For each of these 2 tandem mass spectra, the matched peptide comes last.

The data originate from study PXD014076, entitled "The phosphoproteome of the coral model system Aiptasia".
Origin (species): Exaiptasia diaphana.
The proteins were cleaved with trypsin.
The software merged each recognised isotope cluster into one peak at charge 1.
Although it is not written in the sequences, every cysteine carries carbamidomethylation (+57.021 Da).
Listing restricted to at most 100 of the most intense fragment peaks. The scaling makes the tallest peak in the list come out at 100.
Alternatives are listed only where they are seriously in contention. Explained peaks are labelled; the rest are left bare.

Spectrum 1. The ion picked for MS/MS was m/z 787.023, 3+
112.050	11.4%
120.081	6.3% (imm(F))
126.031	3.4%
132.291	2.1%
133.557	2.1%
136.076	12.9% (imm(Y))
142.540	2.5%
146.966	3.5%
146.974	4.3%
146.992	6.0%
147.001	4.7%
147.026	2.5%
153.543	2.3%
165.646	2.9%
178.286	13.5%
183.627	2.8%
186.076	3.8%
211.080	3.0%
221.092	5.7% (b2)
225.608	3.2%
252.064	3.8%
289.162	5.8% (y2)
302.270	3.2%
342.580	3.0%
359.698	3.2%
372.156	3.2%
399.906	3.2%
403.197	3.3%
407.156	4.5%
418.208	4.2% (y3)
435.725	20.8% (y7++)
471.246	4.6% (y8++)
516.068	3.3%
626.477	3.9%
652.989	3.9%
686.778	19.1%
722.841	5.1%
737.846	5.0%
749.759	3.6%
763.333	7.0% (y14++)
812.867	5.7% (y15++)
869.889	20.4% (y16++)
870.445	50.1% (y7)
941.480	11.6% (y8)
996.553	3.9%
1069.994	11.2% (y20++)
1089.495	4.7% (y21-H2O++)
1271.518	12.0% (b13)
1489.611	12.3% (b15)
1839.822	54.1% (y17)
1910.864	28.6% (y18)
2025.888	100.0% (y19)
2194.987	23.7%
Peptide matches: {"YGIDATNVGDEGGFAPNIQENR with a sodium ion in place of a proton (+21.982 Da) (unlocalised)": "90%"}

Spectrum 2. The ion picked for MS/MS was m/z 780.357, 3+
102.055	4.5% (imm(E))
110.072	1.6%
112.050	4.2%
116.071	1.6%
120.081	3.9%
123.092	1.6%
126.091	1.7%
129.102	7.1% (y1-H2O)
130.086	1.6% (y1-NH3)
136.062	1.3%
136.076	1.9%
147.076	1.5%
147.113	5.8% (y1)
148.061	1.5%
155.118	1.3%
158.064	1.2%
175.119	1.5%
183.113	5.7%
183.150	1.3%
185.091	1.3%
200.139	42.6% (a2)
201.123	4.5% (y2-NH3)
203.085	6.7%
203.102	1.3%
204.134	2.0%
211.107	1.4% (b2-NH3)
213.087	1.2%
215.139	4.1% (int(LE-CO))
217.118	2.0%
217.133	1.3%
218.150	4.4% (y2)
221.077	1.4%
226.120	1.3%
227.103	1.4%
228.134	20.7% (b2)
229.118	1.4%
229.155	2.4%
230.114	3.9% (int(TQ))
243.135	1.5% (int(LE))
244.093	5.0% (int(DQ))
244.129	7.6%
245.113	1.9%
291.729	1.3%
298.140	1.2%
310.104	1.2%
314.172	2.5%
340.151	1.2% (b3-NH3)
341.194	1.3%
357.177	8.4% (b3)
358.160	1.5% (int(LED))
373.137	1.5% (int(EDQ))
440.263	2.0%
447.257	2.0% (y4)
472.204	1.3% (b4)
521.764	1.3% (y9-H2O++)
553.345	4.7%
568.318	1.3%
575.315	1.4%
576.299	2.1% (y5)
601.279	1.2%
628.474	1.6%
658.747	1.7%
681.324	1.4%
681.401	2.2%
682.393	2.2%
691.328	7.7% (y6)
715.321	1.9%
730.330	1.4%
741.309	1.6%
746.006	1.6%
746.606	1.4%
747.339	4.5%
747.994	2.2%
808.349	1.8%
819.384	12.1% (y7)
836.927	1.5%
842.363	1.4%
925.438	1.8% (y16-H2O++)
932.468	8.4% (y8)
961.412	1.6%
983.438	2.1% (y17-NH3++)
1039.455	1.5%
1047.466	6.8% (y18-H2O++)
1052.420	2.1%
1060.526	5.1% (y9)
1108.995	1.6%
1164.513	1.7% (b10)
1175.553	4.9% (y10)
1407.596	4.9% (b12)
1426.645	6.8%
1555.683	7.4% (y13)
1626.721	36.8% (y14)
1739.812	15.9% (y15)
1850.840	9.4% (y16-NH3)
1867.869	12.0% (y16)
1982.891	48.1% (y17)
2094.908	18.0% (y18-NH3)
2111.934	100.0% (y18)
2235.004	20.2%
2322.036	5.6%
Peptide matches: {"NLEDQLAETQDQLQDETQAK with a sodium ion in place of a proton (+21.982 Da); the site is not settled": "90%"}